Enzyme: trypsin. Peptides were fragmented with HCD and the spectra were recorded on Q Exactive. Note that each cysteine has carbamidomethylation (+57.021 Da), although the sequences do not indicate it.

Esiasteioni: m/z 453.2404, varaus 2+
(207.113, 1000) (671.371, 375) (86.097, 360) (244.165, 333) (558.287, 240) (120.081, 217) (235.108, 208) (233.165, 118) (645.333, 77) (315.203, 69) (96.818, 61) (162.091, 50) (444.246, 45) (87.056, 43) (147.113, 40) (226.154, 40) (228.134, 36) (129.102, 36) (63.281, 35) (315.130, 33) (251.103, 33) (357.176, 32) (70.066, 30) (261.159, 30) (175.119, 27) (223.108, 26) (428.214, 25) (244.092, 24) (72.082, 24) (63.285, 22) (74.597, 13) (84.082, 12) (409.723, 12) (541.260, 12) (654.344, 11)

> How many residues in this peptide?
8 amino acid residues.

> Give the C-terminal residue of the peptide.
Lysine, K.

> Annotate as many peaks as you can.
147.113: y1 +K
244.165: y2 +P
315.203: y3 +A
444.246: y4 +E
558.287: y5 +N
671.371: y6 +I
409.723: y7^2 +F
235.108: b2 +SF
129.102: y1-H2O
226.154: y2-H2O
541.260: y5-NH3
654.344: y6-NH3
207.113: a2
228.134: internal-IN
233.165: internal-FI-CO
244.092: internal-NE
261.159: internal-FI
315.130: internal-NEA
357.176: internal-INE
428.214: internal-INEA
70.066: immonium P
84.082: immonium K-NH3
86.097: immonium L/I
87.056: immonium N
120.081: immonium F

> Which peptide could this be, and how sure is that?
SFINEAPK, almost certain

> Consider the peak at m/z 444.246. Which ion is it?
The identity of the m/z 444.246 peak is y4: the last 4 residues (EAPK), charge 1+.

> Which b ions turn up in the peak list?
b2.

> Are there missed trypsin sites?
No missed cleavages.